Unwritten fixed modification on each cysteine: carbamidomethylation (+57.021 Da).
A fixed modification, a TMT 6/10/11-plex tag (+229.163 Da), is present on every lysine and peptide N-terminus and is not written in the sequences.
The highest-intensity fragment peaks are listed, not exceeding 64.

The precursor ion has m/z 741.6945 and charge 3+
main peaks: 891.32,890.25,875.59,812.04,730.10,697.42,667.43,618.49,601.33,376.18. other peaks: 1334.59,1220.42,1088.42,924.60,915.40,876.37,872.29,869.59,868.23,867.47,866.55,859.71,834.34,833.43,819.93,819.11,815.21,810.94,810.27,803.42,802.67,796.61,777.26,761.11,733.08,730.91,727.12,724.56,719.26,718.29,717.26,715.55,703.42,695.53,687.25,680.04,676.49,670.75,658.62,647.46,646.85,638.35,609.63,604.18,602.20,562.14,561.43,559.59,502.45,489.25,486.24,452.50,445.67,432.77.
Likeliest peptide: QQDPS[Phospho]PGSNLGGGDDLK
Confidence: 0.90
Also possible: QQDPSPGS[Phospho]NLGGGDDLK 0.05
Modified residues: phosphorylation on S5
Formula: C84[13C]8H150N23[15N]2O36P
Calculated mass: 2222.0622 Da
Measured neutral mass: 2222.062 Da
Annotated peaks for the leading candidate:
y1	376.18
y2	489.25
y3	604.18
y4	719.26
y6	833.43
y7	890.25
y7^2	445.67
y8^2	502.45
y9^2	559.59
y12^2	680.04
y14^2	812.04
y15^2	869.59
b2	486.24
b3	601.33
b9	1220.42
b10^2	667.43
b12^2	724.56
b14^2	810.27
y12-18^2	670.75
b6-98^2	432.77
b8-18	1088.42
b10-98^2	618.49
b11-98^2	646.85
b15-98^2	819.11
b16-98^2	875.59
b16-18^2	915.40
b16^2 or y16-18^2	924.60
b3 isotope	602.20

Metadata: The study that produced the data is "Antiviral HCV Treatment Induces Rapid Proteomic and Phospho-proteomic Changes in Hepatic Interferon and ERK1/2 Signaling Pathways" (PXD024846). Species sampled: Homo sapiens. Sample details: material: liver biopsy; clinical group: chronic hepatitis C virus infection; treatment: before and after direct-acting antiviral therapy mixed in TMT plex. Instrument = Orbitrap Fusion. Fragment masses are of low resolution, good to about 0.5 m/z.